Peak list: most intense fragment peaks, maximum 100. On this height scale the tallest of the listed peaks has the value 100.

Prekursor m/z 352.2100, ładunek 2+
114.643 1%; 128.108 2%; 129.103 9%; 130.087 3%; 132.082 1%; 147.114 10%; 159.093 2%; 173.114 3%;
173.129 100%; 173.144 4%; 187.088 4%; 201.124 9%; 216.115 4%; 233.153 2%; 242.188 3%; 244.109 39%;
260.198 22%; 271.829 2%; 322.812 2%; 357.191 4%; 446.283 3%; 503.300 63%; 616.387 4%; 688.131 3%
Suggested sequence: SLGWLK
Probability correct: 99%
Mods: none
Theoretical neutral mass: 702.4065 Da
Precursor error: -1.4 ppm
Bonds covered: 5 of 5
Precursor neutral mass: 702.405 Da
Interpreted peaks:
ion	m/z
y1-H2O+	129.103
y1-NH3+	130.087
y1+	147.114
imm. W	159.093
a2+	173.129
b2+	201.124
int GW-CO	216.115
y2-H2O+	242.188
int GW	244.109
y2+	260.198
int LGW	357.191
y3+	446.283
y4+	503.300
y5+	616.387

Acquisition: The material is from Homo sapiens. Enzymatic digestion was performed using trypsin. Which fragmentation method? HCD.